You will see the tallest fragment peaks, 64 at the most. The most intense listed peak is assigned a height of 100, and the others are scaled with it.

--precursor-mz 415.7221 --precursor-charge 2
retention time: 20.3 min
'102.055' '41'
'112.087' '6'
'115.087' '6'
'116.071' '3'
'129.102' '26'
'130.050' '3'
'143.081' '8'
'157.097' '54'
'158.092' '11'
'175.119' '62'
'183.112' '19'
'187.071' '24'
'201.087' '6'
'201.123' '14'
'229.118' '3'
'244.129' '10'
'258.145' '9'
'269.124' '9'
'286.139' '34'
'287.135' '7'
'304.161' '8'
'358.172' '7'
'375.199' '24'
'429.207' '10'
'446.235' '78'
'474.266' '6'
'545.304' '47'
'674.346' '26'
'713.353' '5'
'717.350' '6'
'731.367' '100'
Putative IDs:
* VGEVAAER (confidence 99%)
Modifications: none; Explained intensity: 92%
Fragment assignments: 731.367 (y7), 446.235 (y4), 175.119 (y1), 157.097 (b2), 545.304 (y5), 102.055 (immonium E), 286.139 (b3), 129.102 (a2), 674.346 (y6), 375.199 (y3), 187.071 (int(GE)), 201.123 (int(EV-CO)), 158.092 (y1-NH3), 429.207 (y4-NH3), 258.145 (a3), 304.161 (y2), 143.081 (int(AA)), 358.172 (y3-NH3), 287.135 (y2-NH3), 115.087 (int(AA-CO)), 112.087 (immonium R-NH3), 201.087 (int(AE)), 713.353 (y7-H2O), 229.118 (int(EV))

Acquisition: The biological material was derived from Synechococcus elongatus PCC 7942 = FACHB-805. The sample: strain: PCC 7942; material: isolated thylakoid membranes; genotype: wild type; medium: BG11; treatment: growth light (40 µmol photons m-2 s-1); time: 14 days. The protease used was trypsin. Recorded on Q Exactive.